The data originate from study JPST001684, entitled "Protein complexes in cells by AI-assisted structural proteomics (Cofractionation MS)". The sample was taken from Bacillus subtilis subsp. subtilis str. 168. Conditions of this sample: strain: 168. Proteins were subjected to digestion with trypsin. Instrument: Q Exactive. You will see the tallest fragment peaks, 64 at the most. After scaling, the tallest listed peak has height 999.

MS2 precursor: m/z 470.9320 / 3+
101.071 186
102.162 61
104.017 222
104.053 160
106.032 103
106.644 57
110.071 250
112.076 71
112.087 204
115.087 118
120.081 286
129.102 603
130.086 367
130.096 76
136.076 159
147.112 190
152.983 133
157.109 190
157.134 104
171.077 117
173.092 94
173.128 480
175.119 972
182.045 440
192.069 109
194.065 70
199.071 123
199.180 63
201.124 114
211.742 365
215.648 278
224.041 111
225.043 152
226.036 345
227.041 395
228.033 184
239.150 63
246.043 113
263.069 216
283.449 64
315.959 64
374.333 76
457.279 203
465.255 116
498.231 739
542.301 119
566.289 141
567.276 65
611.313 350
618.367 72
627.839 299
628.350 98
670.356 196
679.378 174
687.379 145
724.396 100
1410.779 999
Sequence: RPEDIIQEVRR (prob. 0.99)
Mods: none
Elemental formula: C59H103N21O19
Theoretical neutral mass: 1409.7739 Da
Mass error: +0.2 ppm
Matched intensity: 41%
Backbone bonds with an ion: 6 of 10
Observed mass: 1409.774 Da
Stretches of unproven order: P2-D4, Q7-E8, V9-R10
Peak identities:
precursor 1410.779
y1 175.119
b4 498.231
b5 611.313
y10^2 627.839
y3^2 215.648
immonium R-NH3 112.087
y7^2 457.279
y5-NH3 670.356
y1-H2O 157.109
immonium Q 101.071
y5 687.379
y4-NH3 542.301
precursor-NH3^3 465.255
b6 724.396